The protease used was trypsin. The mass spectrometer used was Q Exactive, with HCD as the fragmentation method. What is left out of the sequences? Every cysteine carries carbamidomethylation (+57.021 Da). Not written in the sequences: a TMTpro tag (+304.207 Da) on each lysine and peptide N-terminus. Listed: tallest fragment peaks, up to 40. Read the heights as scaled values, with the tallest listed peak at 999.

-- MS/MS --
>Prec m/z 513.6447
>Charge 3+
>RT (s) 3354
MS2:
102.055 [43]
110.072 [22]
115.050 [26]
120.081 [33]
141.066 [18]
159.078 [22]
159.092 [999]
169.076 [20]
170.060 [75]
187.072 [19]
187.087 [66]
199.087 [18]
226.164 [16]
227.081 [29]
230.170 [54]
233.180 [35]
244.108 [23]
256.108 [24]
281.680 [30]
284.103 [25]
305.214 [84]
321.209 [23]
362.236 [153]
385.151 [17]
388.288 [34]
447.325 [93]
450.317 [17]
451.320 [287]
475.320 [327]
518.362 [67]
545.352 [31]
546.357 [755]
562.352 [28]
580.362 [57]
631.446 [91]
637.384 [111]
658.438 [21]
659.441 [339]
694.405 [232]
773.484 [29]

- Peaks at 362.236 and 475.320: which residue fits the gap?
  A difference of 113.084 is observed; it matches leucine or isoleucine (L/I), residue mass 113.084.

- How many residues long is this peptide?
  A total of 9 residues.

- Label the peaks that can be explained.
  y1+ = 451.320, y1++ = 226.164, y2+ = 580.362, y3+ = 637.384, y4+ = 694.405, b1+ = 362.236, b2+ = 475.320, b3+ = 546.357, b4+ = 659.441, y2-H2O+ = 562.352, y2-H2O++ = 281.680, a2+ = 447.325, a3+ = 518.362, a4+ = 631.446, internal GG = 115.050, internal GE-CO = 159.078, internal GE = 187.072, internal WG = 244.108, imm E = 102.055, imm W = 159.092, tag ion = 305.214

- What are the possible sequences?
  GIALWGGEK (near certain, 99%)

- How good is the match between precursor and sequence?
  The computed m/z is 513.6444; the error is therefore +0.6 ppm.

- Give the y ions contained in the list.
  y1, y2, y3 and y4.